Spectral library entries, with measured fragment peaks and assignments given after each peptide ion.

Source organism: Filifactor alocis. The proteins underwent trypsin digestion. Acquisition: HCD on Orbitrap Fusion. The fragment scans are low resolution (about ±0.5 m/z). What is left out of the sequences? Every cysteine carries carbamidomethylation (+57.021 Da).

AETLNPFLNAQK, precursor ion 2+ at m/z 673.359
moz=817.3 I=1000 label=y7
moz=931.4 I=422 label=y8
moz=818.3 I=394 label=y7 13C
moz=302.1 I=267 label=b3
moz=201.1 I=221 label=b2
moz=284.1 I=185 label=b3-18
moz=466.2 I=156 label=y8^2
moz=187.1 I=139
moz=460.3 I=139 label=y4
moz=932.4 I=136 label=y8 13C
moz=173.0 I=114 label=a2
moz=573.2 I=95 label=y5
moz=215.1 I=94
moz=369.3 I=90
moz=1145.4 I=83 label=y10
moz=397.1 I=81 label=b4-18
moz=409.3 I=63 label=y7^2
moz=472.1 I=63
moz=1044.5 I=62 label=y9
moz=329.2 I=60 label=y3-17
moz=800.3 I=59 label=y7-17
moz=354.0 I=59
moz=720.4 I=58 label=y6
moz=1146.6 I=58 label=y10 13C
moz=671.3 I=52
moz=346.3 I=50
moz=200.3 I=49
moz=467.2 I=47
moz=256.9 I=45
moz=415.1 I=43 label=b4
moz=1045.4 I=42 label=y9 13C
moz=258.1 I=39 label=y2-17
moz=398.2 I=36
moz=444.2 I=34
moz=284.9 I=31
moz=511.2 I=30 label=b5-18
moz=1060.3 I=30
moz=382.2 I=28
moz=457.5 I=28
moz=529.4 I=26 label=b5
How sure: 0.99

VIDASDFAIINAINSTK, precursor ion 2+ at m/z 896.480
moz=860.4 I=1000 label=y8
moz=1044.5 I=944 label=y10
moz=185.2 I=840 label=a2
moz=1045.5 I=708
moz=973.4 I=647 label=y9
moz=274.0 I=589
moz=861.3 I=565 label=y8 13C
moz=1191.6 I=558 label=y11
moz=1579.7 I=549 label=y15
moz=1393.6 I=526 label=y13
moz=974.5 I=513 label=y9 13C
moz=328.3 I=496 label=b3
moz=213.1 I=493 label=b2
moz=1100.7 I=427
moz=748.4 I=416 label=b7
moz=1394.7 I=413 label=y13 13C
moz=389.2 I=383
moz=747.4 I=369 label=y7
moz=449.1 I=368 label=y4
moz=1306.7 I=342 label=y12
moz=1580.7 I=341 label=y15 13C
moz=1307.6 I=323 label=y12 13C
moz=1101.6 I=316
moz=187.0 I=301
moz=633.4 I=294 label=y6
moz=1192.6 I=286 label=y11 13C
moz=819.2 I=277 label=b8
moz=720.3 I=274 label=a7
moz=932.4 I=253 label=b9
moz=517.8 I=240
moz=607.1 I=231
moz=966.4 I=223
moz=806.1 I=222
moz=730.4 I=219 label=y7-17 or b7-18
moz=300.1 I=217 label=a3
moz=1036.6 I=210
moz=652.6 I=210
moz=532.2 I=210
moz=634.4 I=207
moz=743.7 I=207
How sure: 0.99

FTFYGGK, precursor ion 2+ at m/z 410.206
moz=221.1 I=1000 label=a2
moz=424.1 I=891 label=y4
moz=261.1 I=728 label=y3
moz=571.3 I=567 label=y5
moz=176.1 I=559
moz=147.1 I=501 label=y1
moz=721.3 I=411
moz=551.2 I=380
moz=672.3 I=355 label=y6
moz=391.7 I=335
moz=683.4 I=312
moz=159.0 I=288
moz=186.1 I=271 label=y2-18
moz=204.1 I=265 label=y2
moz=673.3 I=249
moz=235.1 I=240
moz=425.2 I=240 label=y4 13C
moz=436.3 I=233
moz=249.2 I=219 label=b2
moz=177.1 I=217
moz=187.1 I=190
moz=262.0 I=184
moz=572.2 I=179 label=y5 13C
moz=350.0 I=165
moz=283.2 I=160
moz=373.8 I=158
moz=284.1 I=147
moz=243.0 I=144 label=y3-18
moz=263.0 I=133
moz=200.2 I=132
moz=333.3 I=131
moz=231.1 I=125 label=b2-18
moz=236.1 I=123
moz=141.0 I=122
moz=296.3 I=121
moz=788.3 I=120
moz=338.2 I=119
moz=312.2 I=108
moz=431.1 I=107
moz=352.2 I=107
How sure: 0.99

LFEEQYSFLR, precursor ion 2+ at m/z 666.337
moz=1071.3 I=1000 label=y8
moz=233.1 I=735 label=a2
moz=942.3 I=461 label=y7
moz=685.2 I=422 label=y5
moz=261.2 I=373 label=b2
moz=1072.3 I=331 label=y8 13C
moz=813.3 I=268 label=y6
moz=522.3 I=244 label=y4
moz=943.4 I=190 label=y7 13C
moz=1053.6 I=127 label=y8-18
moz=277.0 I=125
moz=1218.6 I=121 label=y9
moz=175.1 I=114 label=y1
moz=814.4 I=107 label=y6 13C
moz=1219.6 I=106 label=y9 13C
moz=288.1 I=88 label=y2
moz=234.2 I=84
moz=241.0 I=82
moz=620.1 I=77
moz=369.0 I=73
moz=717.2 I=71
moz=648.1 I=71
moz=621.6 I=67
moz=259.1 I=64
moz=916.5 I=63
moz=389.9 I=62
moz=406.2 I=59
moz=523.2 I=59 label=y4 13C
moz=435.3 I=59 label=y3
moz=686.2 I=59 label=y5 13C
moz=729.2 I=58
moz=585.0 I=58
moz=796.6 I=53
moz=519.2 I=52 label=b4
moz=249.3 I=52
moz=610.3 I=51
moz=258.1 I=51
moz=298.1 I=50
moz=924.4 I=49 label=y7-18
moz=567.4 I=48
How sure: 0.99

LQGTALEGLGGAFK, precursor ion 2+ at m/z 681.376
moz=1120.5 I=1000 label=y12
moz=1121.4 I=799 label=y12 13C
moz=242.1 I=508 label=b2
moz=1122.5 I=321
moz=778.4 I=272 label=y8
moz=962.3 I=260
moz=891.5 I=254 label=y9
moz=963.4 I=249
moz=479.2 I=232 label=y5
moz=649.3 I=230 label=y7
moz=616.1 I=215
moz=892.4 I=210
moz=225.1 I=205 label=b2-17
moz=650.3 I=173
moz=629.8 I=169
moz=453.3 I=132 label=b5-18
moz=616.7 I=132
moz=1064.4 I=129
moz=672.3 I=128 label=precursor-18^2
moz=1063.5 I=126 label=y11
moz=663.7 I=124
moz=1103.5 I=117
moz=780.2 I=116
moz=779.3 I=114 label=y8 13C
moz=147.1 I=111 label=y1
moz=383.4 I=109
moz=625.0 I=104 label=y13^2
moz=159.0 I=101
moz=471.8 I=100
moz=356.4 I=97
moz=964.5 I=96
moz=299.1 I=92 label=b3
moz=576.0 I=91
moz=1102.5 I=88
moz=593.7 I=88
moz=893.5 I=86
moz=186.0 I=86
moz=480.3 I=84 label=y5 13C
moz=221.0 I=81
moz=770.4 I=80 label=b8
How sure: 0.99